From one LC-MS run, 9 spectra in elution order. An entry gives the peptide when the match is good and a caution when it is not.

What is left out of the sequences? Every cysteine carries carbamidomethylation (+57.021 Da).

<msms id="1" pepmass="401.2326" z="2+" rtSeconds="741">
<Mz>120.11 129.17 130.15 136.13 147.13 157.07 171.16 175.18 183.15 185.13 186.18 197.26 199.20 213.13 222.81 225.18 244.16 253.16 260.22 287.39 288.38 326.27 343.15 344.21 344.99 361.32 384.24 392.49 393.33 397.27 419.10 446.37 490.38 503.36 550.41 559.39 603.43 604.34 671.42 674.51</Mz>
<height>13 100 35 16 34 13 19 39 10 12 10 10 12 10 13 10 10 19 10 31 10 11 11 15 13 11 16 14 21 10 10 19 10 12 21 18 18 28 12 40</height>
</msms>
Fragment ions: no assignments
First choice: none found

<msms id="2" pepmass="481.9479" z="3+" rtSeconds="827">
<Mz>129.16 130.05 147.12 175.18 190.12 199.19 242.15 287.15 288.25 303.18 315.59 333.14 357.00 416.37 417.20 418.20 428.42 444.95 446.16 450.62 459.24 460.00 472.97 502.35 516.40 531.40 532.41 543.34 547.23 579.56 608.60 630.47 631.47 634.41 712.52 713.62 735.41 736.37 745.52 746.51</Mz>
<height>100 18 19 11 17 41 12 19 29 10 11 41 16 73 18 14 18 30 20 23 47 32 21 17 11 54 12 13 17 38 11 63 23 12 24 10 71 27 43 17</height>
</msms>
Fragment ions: 129.16 is y1-H2O, 147.12 is y1, 287.15 is b3, 357.00 is y7²⁺, 459.24 is y4, 502.35 is y9²⁺, 516.40 is y5, 579.56 is y11²⁺, 712.52 is y7, 713.62 is y7 iso1
First choice: ASKPGYKPVGNVVK [very likely]
Backbone bonds with an ion: 6 of 13

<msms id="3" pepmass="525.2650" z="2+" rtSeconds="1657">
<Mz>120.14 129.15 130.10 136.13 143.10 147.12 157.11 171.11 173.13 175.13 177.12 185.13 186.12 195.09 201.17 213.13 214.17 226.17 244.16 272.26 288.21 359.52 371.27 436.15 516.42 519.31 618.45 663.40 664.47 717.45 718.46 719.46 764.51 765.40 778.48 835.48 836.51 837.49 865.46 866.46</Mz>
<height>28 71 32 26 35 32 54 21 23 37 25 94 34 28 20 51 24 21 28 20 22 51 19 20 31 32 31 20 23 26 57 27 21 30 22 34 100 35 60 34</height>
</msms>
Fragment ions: 157.11 is a2 or y1-H2O, 175.13 is y1, 185.13 is b2, 244.16 is a3, 272.26 is b3, 288.21 is y2, 516.42 is prec-H2O²⁺, 519.31 is y4, 618.45 is y5, 778.48 is y6, 865.46 is y7, 866.46 is y7 iso1
First choice: ALSCVCALR [near certain]
Backbone bonds with an ion: 6 of 8

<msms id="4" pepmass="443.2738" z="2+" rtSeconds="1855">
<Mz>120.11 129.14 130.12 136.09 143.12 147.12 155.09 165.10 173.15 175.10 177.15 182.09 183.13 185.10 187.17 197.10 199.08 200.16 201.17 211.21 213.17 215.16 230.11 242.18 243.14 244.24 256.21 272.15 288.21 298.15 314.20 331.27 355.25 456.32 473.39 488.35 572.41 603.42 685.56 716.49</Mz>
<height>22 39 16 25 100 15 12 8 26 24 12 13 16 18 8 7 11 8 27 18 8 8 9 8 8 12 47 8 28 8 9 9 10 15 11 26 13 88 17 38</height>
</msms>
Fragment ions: 129.14 is y1-H2O, 147.12 is y1, 173.15 is a2, 183.13 is b2-H2O, 201.17 is b2, 314.20 is b3, 331.27 is y3, 456.32 is y5-NH3 or a5, 473.39 is y5, 572.41 is y6, 685.56 is y7
First choice: AELVAALAK [very likely]
Backbone bonds with an ion: 5 of 8

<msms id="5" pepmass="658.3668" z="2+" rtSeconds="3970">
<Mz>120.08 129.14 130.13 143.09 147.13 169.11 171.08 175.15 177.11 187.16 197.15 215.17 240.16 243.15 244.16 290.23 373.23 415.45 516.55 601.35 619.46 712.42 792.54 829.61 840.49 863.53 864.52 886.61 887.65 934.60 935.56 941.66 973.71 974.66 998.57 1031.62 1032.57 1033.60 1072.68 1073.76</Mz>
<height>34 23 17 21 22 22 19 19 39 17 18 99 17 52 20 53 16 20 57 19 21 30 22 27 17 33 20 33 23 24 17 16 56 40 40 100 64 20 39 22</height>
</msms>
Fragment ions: no assignments
First choice: unknown

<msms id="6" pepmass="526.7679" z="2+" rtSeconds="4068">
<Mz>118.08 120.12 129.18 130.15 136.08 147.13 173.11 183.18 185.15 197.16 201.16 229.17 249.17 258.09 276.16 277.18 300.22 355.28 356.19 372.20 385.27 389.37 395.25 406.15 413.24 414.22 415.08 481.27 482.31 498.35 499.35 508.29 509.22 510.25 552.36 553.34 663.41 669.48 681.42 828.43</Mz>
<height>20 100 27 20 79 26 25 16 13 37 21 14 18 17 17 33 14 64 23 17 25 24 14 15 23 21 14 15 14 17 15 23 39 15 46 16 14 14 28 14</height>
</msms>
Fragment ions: 120.12 is immonium F, 129.18 is y1-H2O, 136.08 is immonium Y, 147.13 is y1, 197.16 is a2, 276.16 is y2, 355.28 is b3-NH3, 372.20 is b3, 389.37 is y3, 552.36 is y4, 553.34 is y4 iso1, 663.41 is y5-H2O, 681.42 is y5, 828.43 is y6
First choice: (pyro)-QIFEYLEK [very likely]
Backbone bonds with an ion: 6 of 7

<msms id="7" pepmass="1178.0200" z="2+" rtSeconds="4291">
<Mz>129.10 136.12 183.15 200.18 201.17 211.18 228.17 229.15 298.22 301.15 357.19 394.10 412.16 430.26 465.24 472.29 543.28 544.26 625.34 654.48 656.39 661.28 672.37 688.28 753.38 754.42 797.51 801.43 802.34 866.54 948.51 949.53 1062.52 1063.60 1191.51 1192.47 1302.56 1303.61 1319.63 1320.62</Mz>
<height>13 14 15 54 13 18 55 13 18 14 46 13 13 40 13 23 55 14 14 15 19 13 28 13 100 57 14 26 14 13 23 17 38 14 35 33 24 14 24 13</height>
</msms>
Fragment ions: no assignments
First choice: no reliable match

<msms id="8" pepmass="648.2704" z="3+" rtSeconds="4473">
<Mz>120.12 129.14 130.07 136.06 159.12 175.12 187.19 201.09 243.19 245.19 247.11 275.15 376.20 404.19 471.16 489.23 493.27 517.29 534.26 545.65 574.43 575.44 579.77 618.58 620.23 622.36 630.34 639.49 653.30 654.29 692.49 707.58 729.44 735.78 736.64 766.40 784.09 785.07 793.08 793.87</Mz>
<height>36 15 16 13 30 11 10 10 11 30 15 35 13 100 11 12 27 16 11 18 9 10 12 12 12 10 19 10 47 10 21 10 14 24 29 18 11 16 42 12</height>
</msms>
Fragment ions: no assignments
First choice: unassigned

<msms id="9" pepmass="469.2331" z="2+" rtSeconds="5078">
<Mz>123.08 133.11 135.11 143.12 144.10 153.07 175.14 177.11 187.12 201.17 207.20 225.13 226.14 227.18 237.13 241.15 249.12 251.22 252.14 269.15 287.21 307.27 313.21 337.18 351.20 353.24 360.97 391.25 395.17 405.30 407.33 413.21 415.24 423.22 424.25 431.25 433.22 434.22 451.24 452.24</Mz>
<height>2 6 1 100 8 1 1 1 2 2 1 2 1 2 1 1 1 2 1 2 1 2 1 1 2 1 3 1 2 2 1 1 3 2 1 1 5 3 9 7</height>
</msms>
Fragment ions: no assignments
First choice: no confident match

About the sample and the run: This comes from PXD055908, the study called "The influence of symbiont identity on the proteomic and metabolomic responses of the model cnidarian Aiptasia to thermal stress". This one is from Exaiptasia diaphana. Host fraction separated from symbionts by centrifugation, freeze-dried; proteins from metabolite-extraction pellet by filter-aided prep (SDC, reduction, alkylation, trypsin), C18 desalting; nanoLC C18 gradient, Orbitrap Fusion Lumos DDA top-20 HCD, ion-trap MS2. Conditions of this sample: material: host tissue fraction (symbionts removed). Protein cleavage by trypsin. Mass spectrometer: Orbitrap Fusion Lumos. Fragmentation method: HCD. MS2 resolution: low (0.5 m/z tolerance).